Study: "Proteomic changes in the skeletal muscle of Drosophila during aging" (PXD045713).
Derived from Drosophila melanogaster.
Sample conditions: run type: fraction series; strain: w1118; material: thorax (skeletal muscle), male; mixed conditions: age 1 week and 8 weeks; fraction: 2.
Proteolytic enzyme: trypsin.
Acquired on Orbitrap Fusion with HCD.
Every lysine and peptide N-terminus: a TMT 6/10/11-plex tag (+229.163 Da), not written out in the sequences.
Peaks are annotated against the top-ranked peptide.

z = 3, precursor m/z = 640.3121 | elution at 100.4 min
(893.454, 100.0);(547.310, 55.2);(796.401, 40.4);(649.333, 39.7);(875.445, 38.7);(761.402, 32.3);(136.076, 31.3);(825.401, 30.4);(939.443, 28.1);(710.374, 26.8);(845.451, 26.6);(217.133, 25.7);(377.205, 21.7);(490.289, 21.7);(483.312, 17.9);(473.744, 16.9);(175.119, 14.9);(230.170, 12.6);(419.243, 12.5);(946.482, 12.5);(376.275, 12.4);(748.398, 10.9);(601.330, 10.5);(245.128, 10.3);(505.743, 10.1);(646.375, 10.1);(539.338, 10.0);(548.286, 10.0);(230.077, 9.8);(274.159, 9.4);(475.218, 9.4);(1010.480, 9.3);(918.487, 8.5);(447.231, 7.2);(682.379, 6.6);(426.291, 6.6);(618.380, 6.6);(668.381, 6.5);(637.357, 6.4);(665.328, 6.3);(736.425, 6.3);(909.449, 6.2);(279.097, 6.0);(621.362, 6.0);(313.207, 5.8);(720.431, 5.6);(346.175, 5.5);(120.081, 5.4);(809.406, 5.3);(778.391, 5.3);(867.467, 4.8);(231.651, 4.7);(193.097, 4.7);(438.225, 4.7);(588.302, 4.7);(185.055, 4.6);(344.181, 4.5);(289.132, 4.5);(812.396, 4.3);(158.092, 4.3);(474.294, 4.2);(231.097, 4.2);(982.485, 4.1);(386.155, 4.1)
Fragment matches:
120.081	imm(F)
136.076	imm(Y)
158.092	y1-17
175.119	y1
230.077	int DN
230.170	cleaved tag
231.097	int TE
279.097	int YD
289.132	y2-17
344.181	int TEL
377.205	b1
419.243	y3
426.291	b2-64
475.218	int TELM
483.312	b3-64
490.289	b2
547.310	b3
548.286	y4
646.375	b4-64
649.333	y5
682.379	a4
710.374	b4
761.402	b5-64
778.391	y6-18
796.401	y6
825.401	b5
875.445	b6-64
909.449	y7
939.443	b6
946.482	b7-64
982.485	a7
1010.480	b7
Peptide: M[Oxidation]LGYDNAP[Oxidation]FTELMR (very likely); alternatively M[Oxidation]LGYDNAPFTELM[Oxidation]R (long shot)
The doubt is over which residue is modified.
Modifications: oxidation on M1 and oxidation on P8
Formula: C81[13C]4H132N19[15N]O26S2
Share of listed intensity explained: 60%
Bond coverage: 12 of 13
Residues the ladder does not order: L12-M13